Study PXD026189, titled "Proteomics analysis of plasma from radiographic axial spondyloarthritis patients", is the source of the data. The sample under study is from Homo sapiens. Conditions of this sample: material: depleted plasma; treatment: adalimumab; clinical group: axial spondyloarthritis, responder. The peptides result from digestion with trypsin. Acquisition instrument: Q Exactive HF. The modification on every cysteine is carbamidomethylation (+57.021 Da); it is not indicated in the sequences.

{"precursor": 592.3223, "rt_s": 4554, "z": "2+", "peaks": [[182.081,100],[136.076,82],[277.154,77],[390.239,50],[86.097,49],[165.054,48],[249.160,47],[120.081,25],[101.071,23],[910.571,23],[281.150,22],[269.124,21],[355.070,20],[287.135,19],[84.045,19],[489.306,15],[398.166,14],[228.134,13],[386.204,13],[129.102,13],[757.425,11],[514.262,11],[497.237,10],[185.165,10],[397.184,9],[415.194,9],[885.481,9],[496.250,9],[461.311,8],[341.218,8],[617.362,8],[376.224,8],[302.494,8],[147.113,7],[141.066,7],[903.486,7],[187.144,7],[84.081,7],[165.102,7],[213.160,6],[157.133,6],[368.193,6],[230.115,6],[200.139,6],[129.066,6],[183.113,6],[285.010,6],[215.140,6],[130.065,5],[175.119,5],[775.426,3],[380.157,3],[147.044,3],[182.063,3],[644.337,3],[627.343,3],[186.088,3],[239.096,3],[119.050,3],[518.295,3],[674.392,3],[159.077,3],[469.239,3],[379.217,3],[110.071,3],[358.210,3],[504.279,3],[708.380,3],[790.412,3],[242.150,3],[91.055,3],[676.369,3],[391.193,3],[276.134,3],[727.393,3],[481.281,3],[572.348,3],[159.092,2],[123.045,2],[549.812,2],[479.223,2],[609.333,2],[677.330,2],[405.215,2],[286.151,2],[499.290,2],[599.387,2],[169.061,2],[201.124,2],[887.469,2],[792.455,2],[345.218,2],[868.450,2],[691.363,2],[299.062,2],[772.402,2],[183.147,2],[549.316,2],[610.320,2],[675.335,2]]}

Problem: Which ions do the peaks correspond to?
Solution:
* 182.081 = y1
* 281.150 = y2
* 277.154 = b2
* 390.239 = b3
* 489.306 = b4
* 617.362 = b5
* 674.392 = b6
* 775.426 = b7
* 903.486 = b8
* 677.330 = y6-H2O
* 757.425 = b7-H2O
* 885.481 = b8-H2O
* 249.160 = a2
* 461.311 = a4
* 141.066 = int(GT-H2O)
* 159.077 = int(GT)
* 185.165 = int(LV-CO)
* 186.088 = int(QG)
* 200.139 = int(VQ-CO)
* 213.160 = int(LV)
* 228.134 = int(VQ)
* 230.115 = int(TQ)
* 269.124 = int(QGT-H2O)
* 287.135 = int(QGT)
* 341.218 = int(LVQ)
* 376.224 = int(YLV)
* 386.204 = int(VQGT)
* 415.194 = int(QGTQ)
* 504.279 = int(YLVQ)
* 84.045 = immonium Q-NH3
* 86.097 = immonium L/I
* 101.071 = immonium Q
* 136.076 = immonium Y

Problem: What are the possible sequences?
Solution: LYLVQGTQVY, probability 0.99

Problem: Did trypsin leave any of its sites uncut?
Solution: None were missed.

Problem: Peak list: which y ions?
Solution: y1 and y2.

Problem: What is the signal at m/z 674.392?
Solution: The ion observed at m/z 674.392 is b6. It represents the first 6 residues (LYLVQG), charge 1+.